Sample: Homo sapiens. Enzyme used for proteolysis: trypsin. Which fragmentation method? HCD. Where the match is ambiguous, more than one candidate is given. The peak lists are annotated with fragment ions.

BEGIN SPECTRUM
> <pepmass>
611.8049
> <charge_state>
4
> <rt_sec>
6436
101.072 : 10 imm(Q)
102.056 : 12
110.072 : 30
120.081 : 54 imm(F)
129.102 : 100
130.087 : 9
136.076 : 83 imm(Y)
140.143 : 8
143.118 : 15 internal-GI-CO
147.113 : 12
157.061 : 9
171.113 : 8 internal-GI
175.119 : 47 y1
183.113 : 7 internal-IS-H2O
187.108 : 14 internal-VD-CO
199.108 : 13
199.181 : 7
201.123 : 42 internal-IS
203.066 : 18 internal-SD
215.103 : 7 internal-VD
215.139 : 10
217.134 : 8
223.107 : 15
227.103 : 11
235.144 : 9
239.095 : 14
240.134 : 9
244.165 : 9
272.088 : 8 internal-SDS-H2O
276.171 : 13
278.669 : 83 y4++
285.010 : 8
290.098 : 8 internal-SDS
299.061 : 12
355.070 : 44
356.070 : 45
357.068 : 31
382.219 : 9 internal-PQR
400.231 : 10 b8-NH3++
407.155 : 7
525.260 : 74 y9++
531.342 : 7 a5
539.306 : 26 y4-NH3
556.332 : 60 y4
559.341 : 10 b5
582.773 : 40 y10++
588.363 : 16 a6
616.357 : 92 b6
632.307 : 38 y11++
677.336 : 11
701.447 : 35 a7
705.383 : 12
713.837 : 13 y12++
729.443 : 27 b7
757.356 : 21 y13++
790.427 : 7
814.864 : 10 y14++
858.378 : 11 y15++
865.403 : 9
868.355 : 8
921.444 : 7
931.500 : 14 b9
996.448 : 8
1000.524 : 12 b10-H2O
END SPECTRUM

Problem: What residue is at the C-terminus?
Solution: It is arginine (R).

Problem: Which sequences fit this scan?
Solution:
1) LRAAFGISDSYVDGSSFDPQRR (prob. 99%)

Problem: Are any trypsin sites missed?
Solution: 2, namely after R2 and R21.

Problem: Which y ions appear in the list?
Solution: y1, y4, y9, y10, y11, y12, y13, y14 and y15.

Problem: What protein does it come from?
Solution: Serine/arginine repetitive matrix protein 2 (SRRM2, Q9UQ35), residues 135 to 156.